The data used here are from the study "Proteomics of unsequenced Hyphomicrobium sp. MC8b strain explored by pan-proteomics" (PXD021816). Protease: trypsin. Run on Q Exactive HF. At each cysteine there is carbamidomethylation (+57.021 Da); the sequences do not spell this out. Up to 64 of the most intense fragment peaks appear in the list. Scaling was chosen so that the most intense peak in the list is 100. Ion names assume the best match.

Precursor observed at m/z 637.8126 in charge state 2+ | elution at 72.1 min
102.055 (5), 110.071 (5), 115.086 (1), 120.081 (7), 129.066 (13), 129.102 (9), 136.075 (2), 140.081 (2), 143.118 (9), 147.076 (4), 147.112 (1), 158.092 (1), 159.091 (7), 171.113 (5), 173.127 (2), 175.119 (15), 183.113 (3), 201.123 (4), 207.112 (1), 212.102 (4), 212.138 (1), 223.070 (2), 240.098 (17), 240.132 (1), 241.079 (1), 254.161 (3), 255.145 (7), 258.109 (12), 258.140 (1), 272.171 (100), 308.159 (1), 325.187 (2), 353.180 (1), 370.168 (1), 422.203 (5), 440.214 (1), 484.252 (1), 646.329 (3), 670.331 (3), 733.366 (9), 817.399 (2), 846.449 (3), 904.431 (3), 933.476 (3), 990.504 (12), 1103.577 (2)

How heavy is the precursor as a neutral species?
1273.611 Da, which is the difference m/z − 1.00728 multiplied by 2.

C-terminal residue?
R = arginine.

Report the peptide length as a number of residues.
It contains 10 residues.

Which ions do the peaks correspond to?
a1 102.055, Imm-F 120.081, y1-NH3 158.092, Imm-W 159.091, int(IS-CO) 173.127, y1 175.119, int(IS-H2O) 183.113, int(IS) 201.123, b2-H2O 240.098, b2-NH3 241.079, y2-H2O 254.161, y2-NH3 255.145, b2 258.109, y2 272.171, b3-H2O 353.180, y3-NH3 370.168, b4-H2O 440.214, y4 484.252, y5 670.331, y6 817.399, y7 904.431

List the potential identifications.
EQISFWPDPR
Confidence: 99%

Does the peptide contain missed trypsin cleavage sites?
No.

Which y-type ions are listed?
y1, y2, y4, y5, y6 and y7.